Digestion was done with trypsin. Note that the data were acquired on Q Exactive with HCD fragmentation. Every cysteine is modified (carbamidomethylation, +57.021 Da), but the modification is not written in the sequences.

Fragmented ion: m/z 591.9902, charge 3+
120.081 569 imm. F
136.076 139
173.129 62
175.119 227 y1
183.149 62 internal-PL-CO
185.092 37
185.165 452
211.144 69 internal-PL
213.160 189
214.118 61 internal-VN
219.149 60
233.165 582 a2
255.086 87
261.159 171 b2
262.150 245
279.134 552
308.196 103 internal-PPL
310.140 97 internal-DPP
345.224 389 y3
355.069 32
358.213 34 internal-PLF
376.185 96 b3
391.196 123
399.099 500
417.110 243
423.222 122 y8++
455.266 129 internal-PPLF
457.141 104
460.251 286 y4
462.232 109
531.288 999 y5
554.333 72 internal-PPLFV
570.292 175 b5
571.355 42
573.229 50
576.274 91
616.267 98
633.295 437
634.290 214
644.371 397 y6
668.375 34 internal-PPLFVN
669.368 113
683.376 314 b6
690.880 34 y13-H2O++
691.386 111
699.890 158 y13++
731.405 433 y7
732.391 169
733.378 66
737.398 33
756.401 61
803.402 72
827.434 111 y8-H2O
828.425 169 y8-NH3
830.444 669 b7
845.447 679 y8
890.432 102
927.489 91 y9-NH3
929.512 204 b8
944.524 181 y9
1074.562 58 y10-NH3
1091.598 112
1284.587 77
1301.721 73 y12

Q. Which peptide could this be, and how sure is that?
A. FIDPPLFVNSLADAVR - 99%

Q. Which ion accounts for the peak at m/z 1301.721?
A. m/z 1301.721 is assigned as y12, that is, the last 12 residues (PLFVNSLADAVR), charge 1+.

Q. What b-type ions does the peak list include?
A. b2, b3, b5, b6, b7 and b8.

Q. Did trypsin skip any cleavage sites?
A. No.